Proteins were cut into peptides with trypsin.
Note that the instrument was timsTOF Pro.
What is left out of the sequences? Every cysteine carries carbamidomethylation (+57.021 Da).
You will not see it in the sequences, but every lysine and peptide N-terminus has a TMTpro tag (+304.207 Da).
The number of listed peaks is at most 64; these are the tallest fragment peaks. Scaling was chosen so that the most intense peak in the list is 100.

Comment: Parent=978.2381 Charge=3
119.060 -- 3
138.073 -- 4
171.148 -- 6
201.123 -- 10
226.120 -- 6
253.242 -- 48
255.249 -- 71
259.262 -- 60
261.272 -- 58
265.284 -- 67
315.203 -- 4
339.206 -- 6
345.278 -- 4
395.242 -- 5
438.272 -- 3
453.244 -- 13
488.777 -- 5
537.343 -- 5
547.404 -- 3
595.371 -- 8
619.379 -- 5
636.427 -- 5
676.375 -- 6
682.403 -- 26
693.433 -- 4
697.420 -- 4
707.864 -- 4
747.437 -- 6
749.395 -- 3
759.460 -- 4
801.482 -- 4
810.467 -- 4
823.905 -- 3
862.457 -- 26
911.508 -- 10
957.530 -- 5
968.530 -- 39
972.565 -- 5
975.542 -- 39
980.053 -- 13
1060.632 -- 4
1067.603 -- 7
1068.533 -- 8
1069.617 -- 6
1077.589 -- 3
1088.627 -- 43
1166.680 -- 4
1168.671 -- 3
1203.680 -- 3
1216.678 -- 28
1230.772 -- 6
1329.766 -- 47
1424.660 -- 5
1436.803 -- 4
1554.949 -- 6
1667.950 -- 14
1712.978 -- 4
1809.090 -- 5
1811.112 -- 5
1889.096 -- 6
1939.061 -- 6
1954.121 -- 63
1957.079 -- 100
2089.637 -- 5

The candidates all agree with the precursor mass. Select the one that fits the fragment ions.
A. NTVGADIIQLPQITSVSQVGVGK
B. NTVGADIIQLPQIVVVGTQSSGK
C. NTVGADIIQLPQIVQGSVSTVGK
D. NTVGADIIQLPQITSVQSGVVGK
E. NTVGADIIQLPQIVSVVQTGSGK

B fits best.

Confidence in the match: almost certain
Fragment matches: b10 at 1329.766; b8 at 1088.627; b7 at 975.542; y7 at 968.530; b9 at 1216.678; b6 at 862.457; y4 at 682.403; b13 at 1667.950; y6 at 911.508; y3 at 595.371; y8 at 1067.603; b5 at 747.437; b3 at 619.379; b7-H2O at 957.530; precursor-NH3^3 at 972.565; a8 at 1060.632; y5 at 810.467; y9 at 1166.680; internal PQIV at 438.272